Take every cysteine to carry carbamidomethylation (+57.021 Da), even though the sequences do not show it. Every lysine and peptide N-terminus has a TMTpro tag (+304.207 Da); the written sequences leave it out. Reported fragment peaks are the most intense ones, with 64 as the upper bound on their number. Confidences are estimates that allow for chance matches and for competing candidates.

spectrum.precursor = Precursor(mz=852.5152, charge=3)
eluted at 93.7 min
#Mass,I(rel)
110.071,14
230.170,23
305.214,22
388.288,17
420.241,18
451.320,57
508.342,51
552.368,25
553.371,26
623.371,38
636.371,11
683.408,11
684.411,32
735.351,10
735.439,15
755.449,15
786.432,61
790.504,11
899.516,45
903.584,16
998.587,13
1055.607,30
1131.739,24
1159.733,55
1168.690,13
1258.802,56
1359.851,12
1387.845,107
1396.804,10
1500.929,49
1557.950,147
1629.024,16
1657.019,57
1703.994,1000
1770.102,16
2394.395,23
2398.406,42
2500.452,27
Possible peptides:
- DKPPLVELGVLYDGK | 99%
Chemical formula: C100[13C]21H198N20[15N]6O32; Monoisotopic mass: 2554.5192 Da; Bond coverage: 13 of 14; Protein match: DENN domain containing 4B (Dennd4b, F1LTT7); Species: Rattus norvegicus; Neutral mass: 2554.524 Da; Residues whose order the peaks leave open: none
Fragment matches: 451.32 y1 | 508.34 y2 | 623.37 y3 | 786.43 y4 | 899.52 y5 | 998.59 y6 | 1055.61 y7 | 1168.69 y8 | 1396.80 y10 | 755.45 y11++ | 1703.99 y13 | 420.24 b1 | 1159.73 b5 | 1258.80 b6 | 1387.85 b7 | 1500.93 b8 | 1557.95 b9 | 1657.02 b10 | 1770.10 b11 | 1131.74 a5 | 1359.85 a7 | 1629.02 a10 | 305.21 whole tag

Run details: Taxon: Rattus norvegicus. Experimental condition: material: hippocampus; time: young adult (8 weeks old at start); tmt mix: ethanol gavage and water gavage rats; fraction: 9. Digestion protease: trypsin. Mass spectrometer: Q Exactive HF.